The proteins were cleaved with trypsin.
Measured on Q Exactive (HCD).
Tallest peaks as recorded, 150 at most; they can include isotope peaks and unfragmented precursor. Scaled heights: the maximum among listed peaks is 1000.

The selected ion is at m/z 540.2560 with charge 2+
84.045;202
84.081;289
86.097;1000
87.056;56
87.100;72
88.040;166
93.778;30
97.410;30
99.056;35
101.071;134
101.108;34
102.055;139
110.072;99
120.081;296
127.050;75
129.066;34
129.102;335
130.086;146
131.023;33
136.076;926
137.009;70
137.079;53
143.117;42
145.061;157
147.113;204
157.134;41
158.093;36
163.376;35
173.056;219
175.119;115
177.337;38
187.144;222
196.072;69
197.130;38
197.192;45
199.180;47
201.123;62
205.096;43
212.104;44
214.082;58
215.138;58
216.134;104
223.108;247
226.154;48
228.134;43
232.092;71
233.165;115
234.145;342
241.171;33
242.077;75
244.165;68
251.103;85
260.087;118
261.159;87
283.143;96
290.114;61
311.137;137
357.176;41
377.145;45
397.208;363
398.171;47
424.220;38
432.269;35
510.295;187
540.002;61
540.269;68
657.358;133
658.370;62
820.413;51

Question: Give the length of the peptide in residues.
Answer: Length: 9 residues.

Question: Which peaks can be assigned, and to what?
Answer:
immonium K-NH3	84.081
immonium L/I	86.097
immonium L/I M+1	87.100
a1	88.040
immonium K	101.108
immonium F	120.081
y1-H2O	129.102
y1-NH3	130.086
immonium Y	136.076
immonium Y M+1	137.079
a2	145.061
y1	147.113
b2	173.056
y2-H2O	216.134
int SY-CO	223.108
a3	232.092
int FI-CO	233.165
y2	234.145
b3-H2O	242.077
int SY	251.103
b3	260.087
int FI	261.159
int YF-CO	283.143
int YF	311.137
y3	397.208
int SYF	398.171
int YFI	424.220
y4	510.295
y5	657.358
y6	820.413

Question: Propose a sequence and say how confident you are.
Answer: DGSYFIYSK
P(correct): 90%
Also possible: DGSYFLYSK, probability 10%

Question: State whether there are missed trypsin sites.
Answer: There are none.

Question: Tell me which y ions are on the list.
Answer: y1, y2, y3, y4, y5 and y6.